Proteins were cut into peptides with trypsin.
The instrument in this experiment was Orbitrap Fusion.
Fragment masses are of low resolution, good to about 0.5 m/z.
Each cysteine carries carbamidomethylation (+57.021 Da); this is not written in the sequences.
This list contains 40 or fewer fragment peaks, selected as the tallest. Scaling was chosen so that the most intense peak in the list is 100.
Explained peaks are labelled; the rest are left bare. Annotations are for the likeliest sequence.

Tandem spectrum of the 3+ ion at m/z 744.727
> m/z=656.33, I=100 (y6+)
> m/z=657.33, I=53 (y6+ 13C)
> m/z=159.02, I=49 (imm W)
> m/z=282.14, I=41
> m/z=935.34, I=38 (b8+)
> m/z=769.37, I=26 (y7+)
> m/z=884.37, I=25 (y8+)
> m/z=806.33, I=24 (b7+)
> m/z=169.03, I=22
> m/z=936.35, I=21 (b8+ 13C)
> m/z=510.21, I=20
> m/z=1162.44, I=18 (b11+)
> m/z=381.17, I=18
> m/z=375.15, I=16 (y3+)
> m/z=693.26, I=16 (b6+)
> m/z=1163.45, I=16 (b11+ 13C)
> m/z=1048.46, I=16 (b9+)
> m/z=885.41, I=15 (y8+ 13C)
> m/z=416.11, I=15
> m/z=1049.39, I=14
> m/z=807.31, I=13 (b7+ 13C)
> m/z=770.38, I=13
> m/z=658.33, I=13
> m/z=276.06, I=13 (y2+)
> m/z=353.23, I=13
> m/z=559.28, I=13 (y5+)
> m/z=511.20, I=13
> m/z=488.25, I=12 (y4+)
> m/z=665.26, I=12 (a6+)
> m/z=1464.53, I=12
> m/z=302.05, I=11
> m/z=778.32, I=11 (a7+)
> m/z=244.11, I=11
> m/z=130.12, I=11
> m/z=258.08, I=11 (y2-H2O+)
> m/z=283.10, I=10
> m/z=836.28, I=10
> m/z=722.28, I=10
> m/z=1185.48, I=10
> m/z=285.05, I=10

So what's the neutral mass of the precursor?
Result 2231.159 Da; calc: (m/z − 1.00728) × 3.

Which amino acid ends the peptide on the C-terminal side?
Lysine [K].

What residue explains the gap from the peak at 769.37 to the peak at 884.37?
Gap: 115.00 | Match: aspartate (D) | Residue mass: 115.03

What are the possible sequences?
VNNLDHLEIGGWDIPALVEK
P(correct): 99%

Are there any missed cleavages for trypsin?
None present.

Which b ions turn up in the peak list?
b6, b7, b8, b9 and b11.

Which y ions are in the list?
y2, y3, y4, y5, y6, y7 and y8.